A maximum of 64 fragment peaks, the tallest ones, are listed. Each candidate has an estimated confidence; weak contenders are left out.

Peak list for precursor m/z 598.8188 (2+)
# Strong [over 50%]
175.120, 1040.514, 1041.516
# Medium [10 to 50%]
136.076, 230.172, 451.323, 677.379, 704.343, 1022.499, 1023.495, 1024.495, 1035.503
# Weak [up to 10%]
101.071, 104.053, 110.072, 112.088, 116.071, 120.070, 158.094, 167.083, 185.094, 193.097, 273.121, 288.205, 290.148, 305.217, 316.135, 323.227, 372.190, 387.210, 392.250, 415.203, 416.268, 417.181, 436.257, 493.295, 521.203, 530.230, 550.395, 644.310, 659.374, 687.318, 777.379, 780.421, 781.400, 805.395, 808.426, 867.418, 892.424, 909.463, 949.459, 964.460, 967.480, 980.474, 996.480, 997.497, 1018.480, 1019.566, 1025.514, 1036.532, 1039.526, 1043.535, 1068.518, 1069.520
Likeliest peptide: [TMTpro]-STPSMVDR
Match probability: 98%
PTMs: a TMTpro tag on the N-terminus
Calculated mass: 1195.6192 Da
Explained intensity: 32%
Protein match: Tetratricopeptide repeat protein 39C (Ttc39c, Q8VE09)
Residues: 118-125
Species: Mus musculus
Fragment matches:
| m/z | ion |
|---|---|
| 175.120 | y1 |
| 290.148 | y2 |
| 704.343 | y6 |
| 805.395 | y7 |
| 392.250 | b1 |
| 493.295 | b2 |
| 677.379 | b4 |
| 808.426 | b5 |
| 1022.499 | b7 |
| 158.094 | y1-NH3 |
| 273.121 | y2-NH3 |
| 372.190 | y3-NH3 |
| 687.318 | y6-NH3 |
| 659.374 | b4-H2O |
| 316.135 | internal PSM |
| 415.203 | internal PSMV |
| 417.181 | internal TPSM |
| 530.230 | internal PSMVD |
| 104.053 | imm(M) |
| 112.088 | imm(R-NH3) |
| 305.217 | cleaved tag |

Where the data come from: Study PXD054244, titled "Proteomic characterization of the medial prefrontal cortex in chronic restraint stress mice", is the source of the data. Sample organism: Mus musculus. Recorded for this sample: material: medial prefrontal cortex. Proteins were cut into peptides with trypsin. Instrument of acquisition: Orbitrap Fusion Lumos.